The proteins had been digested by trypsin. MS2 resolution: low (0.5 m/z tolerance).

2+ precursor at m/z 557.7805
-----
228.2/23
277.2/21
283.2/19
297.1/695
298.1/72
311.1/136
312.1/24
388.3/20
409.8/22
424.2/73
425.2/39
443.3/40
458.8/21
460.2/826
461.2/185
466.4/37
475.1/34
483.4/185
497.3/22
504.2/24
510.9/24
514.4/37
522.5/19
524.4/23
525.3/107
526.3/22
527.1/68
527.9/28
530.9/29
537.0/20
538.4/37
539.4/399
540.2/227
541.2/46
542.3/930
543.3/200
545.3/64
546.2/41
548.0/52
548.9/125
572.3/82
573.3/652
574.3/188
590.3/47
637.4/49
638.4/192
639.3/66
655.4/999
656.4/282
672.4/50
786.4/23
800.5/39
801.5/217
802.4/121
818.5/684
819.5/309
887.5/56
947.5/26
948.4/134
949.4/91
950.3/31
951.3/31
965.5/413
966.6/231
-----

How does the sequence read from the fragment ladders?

From precursor m/z 557.7805 and charge 2+, the neutral mass comes to 1113.546 Da.

y fragments, read from the C-terminus, starting with one water and one proton (19.018):
y2 297.1: +278.1 = a gap that may be D + Y, or F + M, or M + M(+15.99) (this step gives no order)
y3 460.2: +163.1 = Y
y4 573.3: +113.1 = L/I
y5 672.4: +99.1 = V
y6 786.4: +114.0 = N
y7 887.5: +101.1 = T
Going from the last y ion to the whole peptide (MH+): 227.1 = a gap that may be A + R, or K/Q + V, or L/I + N (this step gives no order)

Start at 1.007 (a proton) and follow the b series from the N-terminus:
b2 228.2: +227.2 = a gap that may be A + R, or K/Q + V, or L/I + N (this step gives no order)
b4 443.3: +215.1 = a gap that may be K/Q + S, or N + T (this step gives no order)
b5 542.3: +99.0 = V
b6 655.4: +113.1 = L/I
b7 818.5: +163.1 = Y
b8 965.5: +147.0 = F
Subtract the last b ion from the whole peptide (MH+, less water): 131.0 = M

So far the sequence reads [227.2 Da]TNVLYFM, with masses in place of the unread parts. L is written for L/I.

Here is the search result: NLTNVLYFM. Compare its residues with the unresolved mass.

227.2: NL, 227.127 by calculation
Calculated mass 1113.553 Da; observed 1113.546 Da.

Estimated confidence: 99%
Matched peaks:
m/z 297.1: y2
m/z 460.2: y3
m/z 573.3: y4
m/z 672.4: y5
m/z 786.4: y6
m/z 887.5: y7
m/z 228.2: b2
m/z 443.3: b4
m/z 542.3: b5
m/z 655.4: b6
m/z 818.5: b7
m/z 965.5: b8
m/z 311.1: b3-H2O
m/z 524.4: b5-H2O
m/z 525.3: b5-NH3
m/z 637.4: b6-H2O
m/z 638.4: b6-NH3
m/z 800.5: b7-H2O
m/z 801.5: b7-NH3
m/z 947.5: b8-H2O
m/z 948.4: b8-NH3
m/z 548.9: parent-H2O 2+
m/z 461.2: y3 isotope
m/z 526.3: b5-NH3 isotope
m/z 543.3: b5 isotope
m/z 574.3: y4 isotope
m/z 639.3: b6-NH3 isotope
m/z 656.4: b6 isotope
m/z 802.4: b7-NH3 isotope
m/z 819.5: b7 isotope
m/z 949.4: b8-NH3 isotope
m/z 966.6: b8 isotope